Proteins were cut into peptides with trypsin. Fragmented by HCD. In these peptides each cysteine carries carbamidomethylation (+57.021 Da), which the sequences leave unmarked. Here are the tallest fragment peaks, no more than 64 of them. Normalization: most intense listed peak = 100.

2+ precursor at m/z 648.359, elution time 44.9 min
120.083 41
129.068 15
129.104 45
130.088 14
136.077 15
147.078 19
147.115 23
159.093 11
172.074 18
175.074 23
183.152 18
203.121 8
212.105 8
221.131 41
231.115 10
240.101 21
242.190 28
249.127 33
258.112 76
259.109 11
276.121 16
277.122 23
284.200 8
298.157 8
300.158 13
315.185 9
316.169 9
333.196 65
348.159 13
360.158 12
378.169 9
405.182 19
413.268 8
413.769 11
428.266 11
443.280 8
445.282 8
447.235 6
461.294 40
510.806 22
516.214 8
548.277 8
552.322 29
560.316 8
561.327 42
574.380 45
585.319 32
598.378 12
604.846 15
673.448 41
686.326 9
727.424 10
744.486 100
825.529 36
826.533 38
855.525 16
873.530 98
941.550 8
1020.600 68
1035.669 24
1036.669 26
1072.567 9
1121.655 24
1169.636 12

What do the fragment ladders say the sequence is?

Precursor neutral mass is 1294.703 Da (m/z 648.359, charge state 2+).

Here is the y series, read from the C-terminus and starting from water plus a proton (19.018):
y1 147.115: +128.097 = K
y2 333.196: +186.081 = W
y3 461.294: +128.098 = K
y4 574.380: +113.086 = L/I
y5 673.448: +99.068 = V
y6 744.486: +71.038 = A
y7 873.530: +129.044 = E
y8 1020.600: +147.070 = F
y9 1121.655: +101.055 = T
Between the last y ion and the whole peptide (MH+): 174.06 = possibly S + S

Beginning at a proton (1.007), read the b ions from the N-terminus:
b2 175.074: +174.067 = possibly S + S
b3 276.121: +101.047 = T

Together the steps give {174.067}TFEAVLKWK, with each open stretch written as its mass. Read L as L or I.

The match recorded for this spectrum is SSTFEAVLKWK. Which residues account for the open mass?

SS accounts for the 174.067 gap (calc. 174.064).
Calculated mass 1294.692 Da; observed 1294.703 Da.

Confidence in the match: very high
Labelled peaks:
  147.115 y1
  333.196 y2
  461.294 y3
  574.380 y4
  673.448 y5
  744.486 y6
  873.530 y7
  1020.600 y8
  510.806 y8++
  1121.655 y9
  561.327 y9++
  604.846 y10++
  175.074 b2
  276.121 b3
  129.104 y1-H2O
  130.088 y1-NH3
  315.185 y2-H2O
  316.169 y2-NH3
  443.280 y3-H2O
  855.525 y7-H2O
  428.266 y7-H2O++
  552.322 y9-H2O++
  258.112 b3-H2O
  405.182 b4-H2O
  147.078 a2
  221.131 internal TF-CO
  231.115 internal TF-H2O
  242.190 internal LK
  249.127 internal TF
  259.109 internal FE-H2O
  277.122 internal FE
  284.200 internal AVL
  300.158 internal EAV
  348.159 internal FEA
  360.158 internal TFE-H2O
  378.169 internal TFE
  120.083 Imm-F
  159.093 Imm-W